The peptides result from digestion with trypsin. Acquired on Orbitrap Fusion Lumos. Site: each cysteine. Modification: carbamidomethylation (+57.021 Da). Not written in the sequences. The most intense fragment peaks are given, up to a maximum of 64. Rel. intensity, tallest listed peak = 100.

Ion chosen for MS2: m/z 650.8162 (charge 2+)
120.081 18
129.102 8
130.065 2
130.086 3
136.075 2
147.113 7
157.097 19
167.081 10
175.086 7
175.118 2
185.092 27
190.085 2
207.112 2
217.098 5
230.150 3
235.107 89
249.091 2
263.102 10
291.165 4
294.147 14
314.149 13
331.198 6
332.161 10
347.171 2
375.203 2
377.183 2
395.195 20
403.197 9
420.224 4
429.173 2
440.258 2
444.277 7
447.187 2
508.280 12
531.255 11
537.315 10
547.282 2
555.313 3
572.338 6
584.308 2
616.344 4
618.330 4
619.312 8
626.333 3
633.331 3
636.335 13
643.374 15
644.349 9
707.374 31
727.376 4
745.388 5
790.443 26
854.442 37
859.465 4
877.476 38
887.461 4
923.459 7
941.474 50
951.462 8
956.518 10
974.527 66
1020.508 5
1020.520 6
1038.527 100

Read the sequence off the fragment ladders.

Neutral mass 1299.618 Da (precursor m/z 650.8162, 2+).

Series: y; read from: C-terminus; start: water plus a proton (19.018):
y1 147.113: +128.095 = K
y2 294.147: +147.034 = M(+15.99)
y3 395.195: +101.048 = T
y4 508.280: +113.085 = L/I
y5 636.335: +128.055 = Q
y6 707.374: +71.039 = A
y7 854.442: +147.068 = F
y8 941.474: +87.032 = S
y9 1038.527: +97.053 = P
Spacing between the final y ion and MH+: 262.10 = a gap (could be D + F, or M + M, in either order)

b ladder as read from the N-terminus, with a proton (1.007) as the base:
b2 263.102: +262.095 = a gap (could be D + F, or M + M, in either order)
b4 447.187: +184.085 = a gap (could be P + S, in either order)

Putting the steps together: [262.095 Da]PSFAQLTM(ox)K. This is not a full sequence. Read L as L or I.

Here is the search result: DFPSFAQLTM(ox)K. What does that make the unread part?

DF accounts for the 262.095 gap (calc. 262.095).
Whole peptide: calculated 1299.617 Da, measured 1299.618.

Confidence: 99%
Interpreted peaks: {"147.113": "y1", "294.147": "y2", "395.195": "y3", "508.280": "y4", "636.335": "y5", "707.374": "y6", "854.442": "y7", "941.474": "y8", "1038.527": "y9", "263.102": "b2", "447.187": "b4", "129.102": "y1-18", "130.086": "y1-17", "230.150": "y2-64", "331.198": "y3-64", "377.183": "y3-18", "444.277": "y4-64", "572.338": "y5-64", "618.330": "y5-18", "619.312": "y5-17", "643.374": "y6-64", "790.443": "y7-64", "877.476": "y8-64", "923.459": "y8-18", "974.527": "y9-64", "1020.520": "y9-18", "429.173": "b4-18", "235.107": "a2", "332.161": "a3", "157.097": "internal PS-28", "167.081": "internal PS-18", "185.092": "internal PS", "249.091": "internal TM(ox)", "347.171": "internal FAQ", "403.197": "internal PSFA", "531.255": "internal PSFAQ", "120.081": "imm(F)"}